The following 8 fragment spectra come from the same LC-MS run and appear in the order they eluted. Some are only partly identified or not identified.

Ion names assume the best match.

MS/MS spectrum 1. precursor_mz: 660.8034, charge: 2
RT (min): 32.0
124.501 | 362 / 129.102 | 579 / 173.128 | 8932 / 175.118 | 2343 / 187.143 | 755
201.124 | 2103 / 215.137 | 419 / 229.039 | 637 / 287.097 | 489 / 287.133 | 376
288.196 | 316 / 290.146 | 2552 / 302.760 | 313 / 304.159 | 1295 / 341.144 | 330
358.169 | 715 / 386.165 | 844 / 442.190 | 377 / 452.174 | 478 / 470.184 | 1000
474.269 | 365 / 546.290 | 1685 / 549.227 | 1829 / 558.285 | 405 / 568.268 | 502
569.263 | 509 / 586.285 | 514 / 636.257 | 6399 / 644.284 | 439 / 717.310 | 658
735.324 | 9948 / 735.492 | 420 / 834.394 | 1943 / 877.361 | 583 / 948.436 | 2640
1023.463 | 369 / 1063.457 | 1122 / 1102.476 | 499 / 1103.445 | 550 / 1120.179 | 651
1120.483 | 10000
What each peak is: 175.118 -> y1, 290.146 -> y2, 549.227 -> y5, 636.257 -> y6, 735.324 -> y7, 834.394 -> y8, 948.436 -> y9, 1063.457 -> y10, 1120.483 -> y11, 201.124 -> b2, 586.285 -> b6, 717.310 -> y7-H2O, 1102.476 -> y11-H2O, 470.184 -> b5-NH3, 568.268 -> b6-H2O, 173.128 -> a2, 558.285 -> a6, 287.097 -> int(GDN), 386.165 -> int(VGDN)
Peptide call: TVGDNVVSGSDDR 0.99

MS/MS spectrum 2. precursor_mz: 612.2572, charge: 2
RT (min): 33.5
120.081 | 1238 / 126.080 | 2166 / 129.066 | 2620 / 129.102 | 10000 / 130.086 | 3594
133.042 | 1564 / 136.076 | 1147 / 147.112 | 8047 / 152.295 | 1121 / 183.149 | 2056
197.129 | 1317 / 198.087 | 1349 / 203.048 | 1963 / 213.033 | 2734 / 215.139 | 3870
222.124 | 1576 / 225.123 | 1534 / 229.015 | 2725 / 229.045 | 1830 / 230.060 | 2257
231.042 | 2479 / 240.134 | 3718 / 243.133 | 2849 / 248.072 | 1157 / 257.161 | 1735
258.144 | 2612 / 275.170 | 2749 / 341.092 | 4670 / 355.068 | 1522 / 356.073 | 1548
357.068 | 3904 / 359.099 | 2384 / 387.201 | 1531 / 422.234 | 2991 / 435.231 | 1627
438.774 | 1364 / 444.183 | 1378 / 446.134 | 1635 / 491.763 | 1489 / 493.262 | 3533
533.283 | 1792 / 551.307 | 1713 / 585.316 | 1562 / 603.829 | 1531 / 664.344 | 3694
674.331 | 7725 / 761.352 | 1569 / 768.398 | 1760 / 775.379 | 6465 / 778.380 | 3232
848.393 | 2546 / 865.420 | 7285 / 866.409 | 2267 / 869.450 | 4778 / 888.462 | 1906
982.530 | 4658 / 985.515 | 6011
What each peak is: 147.112 -> y1, 275.170 -> y2, 422.234 -> y3, 664.344 -> y5, 778.380 -> y6, 865.420 -> y7, 231.042 -> b2, 359.099 -> b3, 446.134 -> b4, 129.102 -> y1-H2O, 130.086 -> y1-NH3, 257.161 -> y2-H2O, 258.144 -> y2-NH3, 761.352 -> y6-NH3, 848.393 -> y7-NH3, 213.033 -> b2-H2O, 341.092 -> b3-H2O, 203.048 -> a2, 444.183 -> int(QSNN), 120.081 -> immonium F
Peptide call: C(pyrocam)SQSNNQFQK 0.75; other 0.25

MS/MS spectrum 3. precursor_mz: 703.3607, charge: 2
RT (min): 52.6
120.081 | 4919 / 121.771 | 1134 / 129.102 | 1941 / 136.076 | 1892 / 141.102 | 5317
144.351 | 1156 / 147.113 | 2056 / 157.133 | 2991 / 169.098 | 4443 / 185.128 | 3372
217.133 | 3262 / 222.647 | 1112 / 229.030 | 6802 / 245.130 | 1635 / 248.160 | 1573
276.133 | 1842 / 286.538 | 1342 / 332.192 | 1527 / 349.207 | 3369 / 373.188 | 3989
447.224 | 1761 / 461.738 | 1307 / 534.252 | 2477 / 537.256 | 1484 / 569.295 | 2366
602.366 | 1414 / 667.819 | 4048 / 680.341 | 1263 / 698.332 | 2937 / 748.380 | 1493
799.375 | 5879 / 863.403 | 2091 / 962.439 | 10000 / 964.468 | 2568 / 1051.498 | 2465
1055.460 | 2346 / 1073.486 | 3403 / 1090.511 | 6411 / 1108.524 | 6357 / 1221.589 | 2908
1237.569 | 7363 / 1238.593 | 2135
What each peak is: 147.113 -> y1, 332.192 -> y3, 447.224 -> y4, 534.252 -> y5, 748.380 -> y7, 863.403 -> y8, 964.468 -> y9, 1051.498 -> y10, 1108.524 -> y11, 1221.589 -> y12, 185.128 -> b2, 129.102 -> y1-H2O, 1090.511 -> y11-H2O, 157.133 -> a2
Peptide call: LALGSTDTLSN(deam)GQK 0.98

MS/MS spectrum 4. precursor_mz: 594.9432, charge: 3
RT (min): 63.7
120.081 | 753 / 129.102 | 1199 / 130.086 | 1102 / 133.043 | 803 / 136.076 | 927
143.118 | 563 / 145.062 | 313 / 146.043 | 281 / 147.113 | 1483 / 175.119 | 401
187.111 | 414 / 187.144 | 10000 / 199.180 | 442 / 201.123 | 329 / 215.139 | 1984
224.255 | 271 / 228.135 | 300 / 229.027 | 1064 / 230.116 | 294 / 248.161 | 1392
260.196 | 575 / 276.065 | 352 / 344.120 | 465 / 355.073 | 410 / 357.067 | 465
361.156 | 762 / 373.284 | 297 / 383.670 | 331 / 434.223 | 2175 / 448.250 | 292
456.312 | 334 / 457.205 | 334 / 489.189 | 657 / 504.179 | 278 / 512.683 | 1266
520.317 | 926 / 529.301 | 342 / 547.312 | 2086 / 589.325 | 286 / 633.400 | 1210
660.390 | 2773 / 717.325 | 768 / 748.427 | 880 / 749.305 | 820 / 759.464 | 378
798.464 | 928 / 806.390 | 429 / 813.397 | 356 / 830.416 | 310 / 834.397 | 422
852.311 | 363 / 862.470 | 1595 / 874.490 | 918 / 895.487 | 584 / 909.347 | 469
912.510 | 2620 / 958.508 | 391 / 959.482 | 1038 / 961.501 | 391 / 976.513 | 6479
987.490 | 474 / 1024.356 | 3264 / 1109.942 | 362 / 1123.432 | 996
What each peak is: 147.113 -> y1, 248.161 -> y2, 434.223 -> y4, 547.312 -> y5, 660.390 -> y6, 759.464 -> y7, 874.490 -> y8, 834.397 -> y14(2+), 489.189 -> b4, 749.305 -> b6, 909.347 -> b7, 1024.356 -> b8, 512.683 -> b8(2+), 1123.432 -> b9, 129.102 -> y1-H2O, 130.086 -> y1-NH3, 529.301 -> y5-H2O, 504.179 -> b8-NH3(2+), 145.062 -> a2, 133.043 -> immonium C(cam), 136.076 -> immonium Y
Peptide call: N(deam)GC(cam)RPYC(cam)DVLIGETK 0.90

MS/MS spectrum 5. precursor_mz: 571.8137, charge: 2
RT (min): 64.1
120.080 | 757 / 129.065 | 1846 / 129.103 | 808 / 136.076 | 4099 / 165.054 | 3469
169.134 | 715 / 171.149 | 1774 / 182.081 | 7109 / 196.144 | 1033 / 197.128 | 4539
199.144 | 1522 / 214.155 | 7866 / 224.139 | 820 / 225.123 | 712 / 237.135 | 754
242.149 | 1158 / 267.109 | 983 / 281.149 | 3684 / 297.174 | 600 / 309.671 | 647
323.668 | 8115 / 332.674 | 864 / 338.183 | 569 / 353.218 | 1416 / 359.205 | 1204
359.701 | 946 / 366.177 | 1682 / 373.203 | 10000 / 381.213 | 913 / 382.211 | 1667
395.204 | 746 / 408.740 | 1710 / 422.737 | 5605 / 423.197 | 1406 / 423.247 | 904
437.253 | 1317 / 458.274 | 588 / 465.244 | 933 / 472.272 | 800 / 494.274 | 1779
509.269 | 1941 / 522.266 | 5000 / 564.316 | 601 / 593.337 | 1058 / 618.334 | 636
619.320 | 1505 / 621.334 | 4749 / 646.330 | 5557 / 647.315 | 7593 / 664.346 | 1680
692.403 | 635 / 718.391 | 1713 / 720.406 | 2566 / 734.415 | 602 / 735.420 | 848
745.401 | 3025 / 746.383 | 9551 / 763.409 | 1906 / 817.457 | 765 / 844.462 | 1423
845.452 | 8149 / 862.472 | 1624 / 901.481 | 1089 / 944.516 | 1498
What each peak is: 182.081 -> y1, 281.149 -> y2, 745.401 -> y6, 373.203 -> y6(2+), 844.462 -> y7, 422.737 -> y7(2+), 901.481 -> y8, 242.149 -> b2, 664.346 -> b6, 332.674 -> b6(2+), 763.409 -> b7, 382.211 -> b7(2+), 862.472 -> b8, 224.139 -> b2-H2O, 225.123 -> b2-NH3, 381.213 -> b4-NH3, 509.269 -> b5-H2O, 646.330 -> b6-H2O, 647.315 -> b6-NH3, 323.668 -> b6-H2O(2+), 746.383 -> b7-NH3, 845.452 -> b8-NH3, 944.516 -> b9-NH3, 472.272 -> b9-H2O(2+), 214.155 -> a2, 735.420 -> a7, 171.149 -> int(VV-CO), 199.144 -> int(VV), 237.135 -> int(HV), 267.109 -> int(EH), 366.177 -> int(VEH), 423.197 -> int(GVEH), 465.244 -> int(VEHV), 136.076 -> immonium Y
Peptide call: QIGVEHVVVY 0.99

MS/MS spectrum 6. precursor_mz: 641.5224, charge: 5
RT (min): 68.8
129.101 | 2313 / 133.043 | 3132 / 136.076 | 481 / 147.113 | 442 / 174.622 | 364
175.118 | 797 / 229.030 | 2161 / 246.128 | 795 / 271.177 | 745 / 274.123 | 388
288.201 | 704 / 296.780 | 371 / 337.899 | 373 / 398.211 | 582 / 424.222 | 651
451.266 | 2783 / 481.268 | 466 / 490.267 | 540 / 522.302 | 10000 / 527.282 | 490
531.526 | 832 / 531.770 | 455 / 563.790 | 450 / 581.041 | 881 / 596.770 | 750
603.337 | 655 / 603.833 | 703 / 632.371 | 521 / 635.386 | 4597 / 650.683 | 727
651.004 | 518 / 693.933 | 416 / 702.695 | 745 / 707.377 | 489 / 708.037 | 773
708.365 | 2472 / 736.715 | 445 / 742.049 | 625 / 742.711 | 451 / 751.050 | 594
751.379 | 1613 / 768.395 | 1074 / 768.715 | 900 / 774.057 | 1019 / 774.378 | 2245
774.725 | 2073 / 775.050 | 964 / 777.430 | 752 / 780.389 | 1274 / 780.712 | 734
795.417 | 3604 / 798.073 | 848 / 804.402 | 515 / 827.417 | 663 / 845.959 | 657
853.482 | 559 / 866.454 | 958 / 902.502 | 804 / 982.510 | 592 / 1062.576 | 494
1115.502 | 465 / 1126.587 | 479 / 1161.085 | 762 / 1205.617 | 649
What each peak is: no ion series assigned
Peptide call: no reliable match

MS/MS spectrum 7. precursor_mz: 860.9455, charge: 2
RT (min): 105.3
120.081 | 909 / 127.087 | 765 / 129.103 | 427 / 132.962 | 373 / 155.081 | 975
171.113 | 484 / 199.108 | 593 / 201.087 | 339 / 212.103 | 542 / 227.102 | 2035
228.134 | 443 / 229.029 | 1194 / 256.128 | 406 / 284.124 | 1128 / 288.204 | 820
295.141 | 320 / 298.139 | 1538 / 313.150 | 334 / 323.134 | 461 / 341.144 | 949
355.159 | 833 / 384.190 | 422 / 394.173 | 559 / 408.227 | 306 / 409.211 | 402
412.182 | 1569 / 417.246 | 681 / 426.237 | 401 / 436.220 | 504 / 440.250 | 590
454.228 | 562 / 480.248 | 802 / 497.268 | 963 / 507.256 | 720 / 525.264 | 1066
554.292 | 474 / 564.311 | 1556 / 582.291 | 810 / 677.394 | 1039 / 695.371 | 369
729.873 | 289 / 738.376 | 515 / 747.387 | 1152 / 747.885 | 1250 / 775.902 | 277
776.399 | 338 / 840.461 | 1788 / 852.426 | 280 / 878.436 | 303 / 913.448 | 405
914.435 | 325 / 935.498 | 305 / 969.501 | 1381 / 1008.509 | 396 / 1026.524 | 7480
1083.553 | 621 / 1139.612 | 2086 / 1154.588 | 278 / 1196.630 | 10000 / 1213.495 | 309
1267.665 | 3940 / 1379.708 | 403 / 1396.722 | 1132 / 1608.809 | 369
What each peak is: 288.204 -> y2, 417.246 -> y3, 564.311 -> y4, 677.394 -> y5, 840.461 -> y6, 969.501 -> y7, 1026.524 -> y8, 1139.612 -> y9, 1196.630 -> y10, 1267.665 -> y11, 1396.722 -> y12, 747.387 -> y13(2+), 775.902 -> y14(2+), 171.113 -> b2, 228.134 -> b3, 454.228 -> b5, 525.264 -> b6, 582.291 -> b7, 695.371 -> b8, 1008.509 -> y8-H2O, 1379.708 -> y12-NH3, 738.376 -> y13-H2O(2+), 436.220 -> b5-H2O, 507.256 -> b6-H2O, 426.237 -> a5, 497.268 -> a6, 554.292 -> a7, 852.426 -> parent-NH3(2+), 127.087 -> int(GP-CO), 155.081 -> int(GP), 199.108 -> int(PE-CO), 201.087 -> int(EA), 212.103 -> int(GGP), 227.102 -> int(PE), 284.124 -> int(GPE), 298.139 -> int(PEA), 341.144 -> int(GGPE), 355.159 -> int(GPEA), 120.081 -> immonium F, 747.885 -> y13(2+) 13C, 776.399 -> y14(2+) 13C
Peptide call: LGGPEAGLGEYLFERL 0.99

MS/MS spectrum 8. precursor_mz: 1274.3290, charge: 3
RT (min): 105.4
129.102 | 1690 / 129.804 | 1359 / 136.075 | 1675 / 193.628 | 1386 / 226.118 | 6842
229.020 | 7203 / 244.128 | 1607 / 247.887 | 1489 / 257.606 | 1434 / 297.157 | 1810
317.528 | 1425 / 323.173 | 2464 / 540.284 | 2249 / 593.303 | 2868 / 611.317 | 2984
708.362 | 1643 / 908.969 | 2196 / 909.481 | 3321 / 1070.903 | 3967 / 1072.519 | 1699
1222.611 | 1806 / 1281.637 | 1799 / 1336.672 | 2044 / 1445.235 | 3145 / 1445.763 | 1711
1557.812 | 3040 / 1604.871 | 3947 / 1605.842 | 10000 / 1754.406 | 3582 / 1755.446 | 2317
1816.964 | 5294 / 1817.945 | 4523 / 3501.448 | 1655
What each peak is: 1222.611 -> y11, 1604.871 -> y15, 1816.964 -> y17, 908.969 -> y17(2+), 1605.842 -> y29(2+), 244.128 -> b3, 540.284 -> b7, 611.317 -> b8, 708.362 -> b9, 226.118 -> b3-H2O, 297.157 -> b4-H2O, 593.303 -> b8-H2O, 323.173 -> int(PPQ), 136.075 -> immonium Y
Peptide call: ATAAPAGAPPQPQDLEFTKLPN(deam)GLVIASLENYSPVSR 0.55; other 0.45

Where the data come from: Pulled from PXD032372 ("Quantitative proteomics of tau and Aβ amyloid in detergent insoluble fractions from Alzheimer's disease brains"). Sample from Homo sapiens. Sample conditions: material: frontal cortex; clinical group: Alzheimer's disease. The protease here was trypsin. These are HCD spectra acquired on Orbitrap Eclipse.